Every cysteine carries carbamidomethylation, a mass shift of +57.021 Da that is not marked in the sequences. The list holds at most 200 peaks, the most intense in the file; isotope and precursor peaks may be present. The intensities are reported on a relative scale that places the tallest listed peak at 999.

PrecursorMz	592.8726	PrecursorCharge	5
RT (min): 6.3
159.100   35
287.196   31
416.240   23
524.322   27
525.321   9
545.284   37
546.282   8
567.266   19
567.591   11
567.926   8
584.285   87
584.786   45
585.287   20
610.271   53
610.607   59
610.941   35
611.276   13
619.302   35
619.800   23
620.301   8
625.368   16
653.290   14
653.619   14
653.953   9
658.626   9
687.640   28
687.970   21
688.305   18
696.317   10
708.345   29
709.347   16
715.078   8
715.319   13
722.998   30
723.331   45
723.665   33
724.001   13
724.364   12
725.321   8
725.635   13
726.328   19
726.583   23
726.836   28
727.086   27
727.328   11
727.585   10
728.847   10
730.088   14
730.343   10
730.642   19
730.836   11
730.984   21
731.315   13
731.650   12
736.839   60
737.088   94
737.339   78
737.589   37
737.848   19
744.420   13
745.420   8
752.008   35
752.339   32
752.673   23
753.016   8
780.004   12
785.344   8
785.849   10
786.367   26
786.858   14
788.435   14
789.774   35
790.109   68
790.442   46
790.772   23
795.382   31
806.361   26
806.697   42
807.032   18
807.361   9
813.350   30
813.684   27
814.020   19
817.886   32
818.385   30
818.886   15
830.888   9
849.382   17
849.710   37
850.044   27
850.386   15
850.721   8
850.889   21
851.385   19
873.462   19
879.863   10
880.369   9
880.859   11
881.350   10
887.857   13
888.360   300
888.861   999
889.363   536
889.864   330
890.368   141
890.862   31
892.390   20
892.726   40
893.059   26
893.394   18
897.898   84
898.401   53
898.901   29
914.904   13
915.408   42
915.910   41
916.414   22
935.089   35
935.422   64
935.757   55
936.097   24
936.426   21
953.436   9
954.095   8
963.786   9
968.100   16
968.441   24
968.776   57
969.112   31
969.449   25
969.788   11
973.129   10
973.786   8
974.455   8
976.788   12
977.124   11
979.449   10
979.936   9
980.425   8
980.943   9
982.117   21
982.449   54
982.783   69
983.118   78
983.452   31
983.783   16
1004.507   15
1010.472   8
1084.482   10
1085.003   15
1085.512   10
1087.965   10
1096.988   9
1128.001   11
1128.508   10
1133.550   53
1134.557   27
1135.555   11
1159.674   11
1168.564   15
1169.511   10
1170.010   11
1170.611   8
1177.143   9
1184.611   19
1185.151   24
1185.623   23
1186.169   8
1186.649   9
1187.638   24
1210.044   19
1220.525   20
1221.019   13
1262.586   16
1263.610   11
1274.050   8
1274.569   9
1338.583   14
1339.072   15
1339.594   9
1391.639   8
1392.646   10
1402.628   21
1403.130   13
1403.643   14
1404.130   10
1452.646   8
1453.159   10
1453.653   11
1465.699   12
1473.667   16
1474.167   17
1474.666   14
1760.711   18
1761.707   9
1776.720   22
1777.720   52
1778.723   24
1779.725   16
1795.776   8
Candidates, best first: {"SKPPPTYESEEEDKCKPM(ox)SYEEKR": "very high, 99%"}
Modified residues: oxidation on M18
Elemental formula: C125H194N32O47S2
Error: +1.7 ppm
Matched intensity: 27%
Bond coverage: 16 of 23
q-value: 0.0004
Fragment matches:
724.364: y5+
159.100: z1+
287.196: z2+
416.240: z3+
545.284: z4+
708.345: z5+
795.382: z6+
584.285: z9++
914.904: z14++
610.271: z14+++
653.290: z15+++
813.350: z19+++
524.322: c5+
625.368: c6+
788.435: c7+
1004.507: c9+
1133.550: c10+
1262.586: c11+
1391.639: c12+
696.317: c12++
817.886: c14++
897.898: c15++
1010.472: c17++
722.998: c18+++
752.008: c19+++
806.361: c20+++
849.382: c21+++
892.390: c22+++
935.089: c23+++
1168.564: z9+H+
525.321: c5+ 13C
584.786: z9++ 13C
585.287: z9++ 13C2
610.607: z14+++ 13C
610.941: z14+++ 13C2
611.276: z14+++ 13C3
653.619: z15+++ 13C
653.953: z15+++ 13C2
709.347: z5+ 13C
723.331: c18+++ 13C
723.665: c18+++ 13C2
724.001: c18+++ 13C3
752.339: c19+++ 13C
752.673: c19+++ 13C2
806.697: c20+++ 13C
807.032: c20+++ 13C2
807.361: c20+++ 13C3
813.684: z19+++ 13C
814.020: z19+++ 13C2
818.385: c14++ 13C
818.886: c14++ 13C2
849.710: c21+++ 13C
850.044: c21+++ 13C2
892.726: c22+++ 13C
893.059: c22+++ 13C2
893.394: c22+++ 13C3
898.401: c15++ 13C
898.901: c15++ 13C2
935.422: c23+++ 13C
935.757: c23+++ 13C2
936.097: c23+++ 13C3
1134.557: c10+ 13C
1135.555: c10+ 13C2
1392.646: c12+ 13C

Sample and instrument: The sample derives from Homo sapiens. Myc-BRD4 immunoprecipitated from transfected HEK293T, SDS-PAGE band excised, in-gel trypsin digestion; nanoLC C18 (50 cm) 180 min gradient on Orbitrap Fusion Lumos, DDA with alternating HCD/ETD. The sample: strain: HEK293T; material: Myc-BRD4 immunoprecipitate gel band; genotype: overexpression of Myc-BRD4. Enzyme: trypsin. Instrument used: Orbitrap Fusion Lumos. Fragmentation used: ETD.